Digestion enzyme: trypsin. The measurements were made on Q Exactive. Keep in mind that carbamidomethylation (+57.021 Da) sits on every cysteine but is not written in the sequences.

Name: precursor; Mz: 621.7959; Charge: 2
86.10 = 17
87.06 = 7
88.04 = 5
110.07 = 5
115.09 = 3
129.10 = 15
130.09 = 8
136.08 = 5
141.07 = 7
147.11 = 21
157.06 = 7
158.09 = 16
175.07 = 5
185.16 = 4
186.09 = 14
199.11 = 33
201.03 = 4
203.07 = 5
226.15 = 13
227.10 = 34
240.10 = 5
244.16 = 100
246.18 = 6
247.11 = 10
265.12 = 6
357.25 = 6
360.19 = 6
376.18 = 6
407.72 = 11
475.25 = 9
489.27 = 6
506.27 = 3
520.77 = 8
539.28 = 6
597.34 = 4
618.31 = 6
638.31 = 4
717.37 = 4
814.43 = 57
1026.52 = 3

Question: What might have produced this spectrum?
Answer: SDPEPVENVEK
Reliability: 98%
Lower-ranked matches: -

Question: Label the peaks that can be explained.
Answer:
y1: 147.11
y4: 489.27
y5: 618.31
y6: 717.37
y7: 814.43
y7++: 407.72
y9++: 520.77
b2: 203.07
y1-H2O: 129.10
y1-NH3: 130.09
a2: 175.07
internal PVENV: 539.28
imm N: 87.06
imm D: 88.04